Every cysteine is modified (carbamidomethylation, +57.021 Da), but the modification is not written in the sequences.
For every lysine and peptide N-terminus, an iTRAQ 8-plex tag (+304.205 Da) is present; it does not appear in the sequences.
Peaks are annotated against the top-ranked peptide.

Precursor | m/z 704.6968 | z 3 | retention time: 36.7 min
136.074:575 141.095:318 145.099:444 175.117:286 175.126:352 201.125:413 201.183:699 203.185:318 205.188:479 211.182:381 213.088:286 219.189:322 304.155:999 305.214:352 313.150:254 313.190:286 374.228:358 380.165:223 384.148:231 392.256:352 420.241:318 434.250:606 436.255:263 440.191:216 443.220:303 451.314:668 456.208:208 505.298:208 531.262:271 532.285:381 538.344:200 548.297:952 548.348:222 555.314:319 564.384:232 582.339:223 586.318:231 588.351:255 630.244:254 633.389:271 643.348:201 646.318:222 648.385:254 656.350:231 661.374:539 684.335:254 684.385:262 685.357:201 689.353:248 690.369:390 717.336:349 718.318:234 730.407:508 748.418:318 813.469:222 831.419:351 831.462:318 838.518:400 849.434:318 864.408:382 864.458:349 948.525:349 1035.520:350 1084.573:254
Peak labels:
mz,ion
175.12,y1
304.16,y2
434.25,b1
531.26,b2-NH3
548.30,b2
633.39,a3
646.32,y5
661.37,b3
717.34,y13-H2O++
730.41,b4-H2O
748.42,b4
831.46,b5-H2O
864.41,y7
948.53,b6
Candidate: ENLSTVEGNFANIDER (prob. 0.99)
Modifications: only the fixed ones | Chemical formula: C82[13C]7H142N25[15N]O33 | Calculated monoisotopic mass: 2111.0438 Da | Error: +11.7 ppm | Intensity explained: 29% | Backbone bonds with an ion: 9 of 15 | From protein: Dynactin subunit 2 (DCTN2, A0ABI7YXV2) | Location: 384-399 | Protein's organism: Felis catus | Stretches of unproven order: T5-V6, E7-N9, F10-A11, N12-D14

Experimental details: Biological source: Felis catus. Conditions of this sample: time: 7 days post-infection. The protease here was trypsin. The instrument was TripleTOF 5600.